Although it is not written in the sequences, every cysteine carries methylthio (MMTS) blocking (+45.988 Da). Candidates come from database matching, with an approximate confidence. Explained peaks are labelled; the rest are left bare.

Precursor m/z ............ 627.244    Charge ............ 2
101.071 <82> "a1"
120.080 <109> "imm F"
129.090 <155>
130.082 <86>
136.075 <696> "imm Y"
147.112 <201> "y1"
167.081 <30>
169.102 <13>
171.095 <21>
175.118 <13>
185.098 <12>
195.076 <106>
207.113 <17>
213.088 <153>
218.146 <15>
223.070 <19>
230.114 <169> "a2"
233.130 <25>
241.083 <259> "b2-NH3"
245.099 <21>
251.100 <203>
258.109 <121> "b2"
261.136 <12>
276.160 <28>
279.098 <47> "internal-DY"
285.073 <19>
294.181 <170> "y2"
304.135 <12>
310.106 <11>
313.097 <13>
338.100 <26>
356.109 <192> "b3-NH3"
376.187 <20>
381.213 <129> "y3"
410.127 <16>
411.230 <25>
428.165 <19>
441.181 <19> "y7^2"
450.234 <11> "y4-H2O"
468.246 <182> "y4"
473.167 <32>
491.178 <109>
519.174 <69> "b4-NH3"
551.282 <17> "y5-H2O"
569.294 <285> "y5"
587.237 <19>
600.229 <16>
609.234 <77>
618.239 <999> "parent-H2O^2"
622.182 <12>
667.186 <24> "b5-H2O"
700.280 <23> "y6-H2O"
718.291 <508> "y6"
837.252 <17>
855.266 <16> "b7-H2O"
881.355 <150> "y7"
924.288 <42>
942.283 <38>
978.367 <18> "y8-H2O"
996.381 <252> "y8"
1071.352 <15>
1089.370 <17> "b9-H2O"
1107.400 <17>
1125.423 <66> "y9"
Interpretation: QEDYCTSSFK (almost certain, 99%)
Modified residues: only the fixed ones; Formula: C52H76N12O20S2; Calculated monoisotopic mass: 1252.4740 Da; Explained intensity: 77%; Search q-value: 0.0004; Species: Heligmosomoides polygyrus

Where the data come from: The sample was taken from Heligmosomoides polygyrus bakeri. Peptides were produced with trypsin as the protease. Data acquired on LTQ Orbitrap Elite.